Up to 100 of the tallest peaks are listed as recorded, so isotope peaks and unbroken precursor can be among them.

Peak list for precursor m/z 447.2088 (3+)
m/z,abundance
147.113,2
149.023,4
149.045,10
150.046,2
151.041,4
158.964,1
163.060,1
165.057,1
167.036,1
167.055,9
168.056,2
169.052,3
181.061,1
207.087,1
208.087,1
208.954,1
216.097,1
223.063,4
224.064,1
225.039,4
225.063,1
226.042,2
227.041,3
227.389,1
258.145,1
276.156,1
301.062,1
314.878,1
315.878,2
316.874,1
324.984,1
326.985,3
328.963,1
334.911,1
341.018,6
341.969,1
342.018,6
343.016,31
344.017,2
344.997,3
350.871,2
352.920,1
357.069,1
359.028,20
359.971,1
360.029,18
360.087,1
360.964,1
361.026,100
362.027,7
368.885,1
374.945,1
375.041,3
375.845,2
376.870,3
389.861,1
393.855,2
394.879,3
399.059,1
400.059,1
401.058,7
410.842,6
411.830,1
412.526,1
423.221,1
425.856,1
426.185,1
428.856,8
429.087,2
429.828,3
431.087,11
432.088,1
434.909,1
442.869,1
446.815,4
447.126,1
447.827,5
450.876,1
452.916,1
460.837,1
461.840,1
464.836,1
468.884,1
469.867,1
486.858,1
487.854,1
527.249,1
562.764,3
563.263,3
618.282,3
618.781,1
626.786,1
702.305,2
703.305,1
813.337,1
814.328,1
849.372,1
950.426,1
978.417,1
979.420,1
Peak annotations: 147.113 y1, 276.156 y2, 423.221 y3, 527.249 y8^2, 562.764 y9^2, 626.786 y10^2, 216.097 b2, 258.145 y2-H2O, 618.282 y10-NH3^2, 563.263 y9^2+i, 618.781 y10-NH3^2+i
Putative peptide: SQATREEDFEK
Probability correct: 90%
Mods: none
Chemical formula: C55H86N16O23
Backbone bonds with an ion: 6 of 10
From protein: ATP-dependent Clp protease ATP-binding subunit ClpE (clpE, P35594)
Residues: 376-386
Protein's organism: Streptococcus pneumoniae
Observed mass: 1338.605 Da

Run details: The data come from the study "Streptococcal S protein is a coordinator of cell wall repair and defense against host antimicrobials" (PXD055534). Origin (species): Streptococcus pneumoniae D39. Sample conditions: strain: D39; material: cell lysate; medium: C+Y medium; time: exponential phase (OD600 0.2); extract: GFP-Trap pull-down. The protein sample was treated with trypsin for digestion. The peptides were measured on Orbitrap Exploris 480.